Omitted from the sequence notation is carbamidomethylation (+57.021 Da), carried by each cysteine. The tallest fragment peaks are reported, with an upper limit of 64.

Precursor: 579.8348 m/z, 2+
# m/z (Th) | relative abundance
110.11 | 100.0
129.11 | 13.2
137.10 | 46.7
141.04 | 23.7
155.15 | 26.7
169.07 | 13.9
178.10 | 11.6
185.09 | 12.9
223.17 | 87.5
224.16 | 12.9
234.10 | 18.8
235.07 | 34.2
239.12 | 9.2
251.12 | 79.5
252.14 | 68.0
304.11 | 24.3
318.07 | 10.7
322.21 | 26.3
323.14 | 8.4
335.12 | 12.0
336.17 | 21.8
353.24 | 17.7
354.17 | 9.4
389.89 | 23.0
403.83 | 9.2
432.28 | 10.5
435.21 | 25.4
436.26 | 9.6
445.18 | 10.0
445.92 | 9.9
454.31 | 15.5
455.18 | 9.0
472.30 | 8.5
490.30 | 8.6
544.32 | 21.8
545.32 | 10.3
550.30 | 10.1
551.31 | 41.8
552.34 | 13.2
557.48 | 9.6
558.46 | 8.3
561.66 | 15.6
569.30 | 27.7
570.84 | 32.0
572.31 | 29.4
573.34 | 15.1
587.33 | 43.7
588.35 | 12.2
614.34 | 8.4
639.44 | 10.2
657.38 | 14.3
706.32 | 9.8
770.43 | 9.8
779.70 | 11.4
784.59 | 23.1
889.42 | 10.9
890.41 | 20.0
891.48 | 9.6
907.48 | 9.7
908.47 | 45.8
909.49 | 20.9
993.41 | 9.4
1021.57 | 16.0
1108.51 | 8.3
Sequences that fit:
1. HLALHPHTPK[+8.0142]: very strong
Mass error: +0.1 ppm
Backbone bonds with an ion: 9 of 9
From protein: TELO2-interacting protein 1 homolog (TTI1, O43156)
Taxon: Homo sapiens
Precursor neutral mass: 1157.655 Da
Ion assignments:
ion	m/z
y1-H2O	137.10
y1	155.15
a2	223.17
y2-H2O	234.10
b2	251.12
b3-H2O	304.11
b3	322.21
y3-NH3	336.17
y3	353.24
b4	435.21
b4 iso1	436.26
y4-H2O	472.30
y4	490.30
a5	544.32
y5-H2O	569.30
p-H2O 2+	570.84
b5	572.31
y5	587.33
y5 iso1	588.35
y6-H2O	706.32
b8-H2O	889.42
b8	907.48
y8	908.47
y8 iso1	909.49
y9	1021.57

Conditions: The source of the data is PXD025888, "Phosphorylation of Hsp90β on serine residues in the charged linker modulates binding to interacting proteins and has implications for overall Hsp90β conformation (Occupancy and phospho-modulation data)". Species sampled: Homo sapiens. MS used: Orbitrap Fusion. Expect fragment mass errors of up to 0.5 m/z.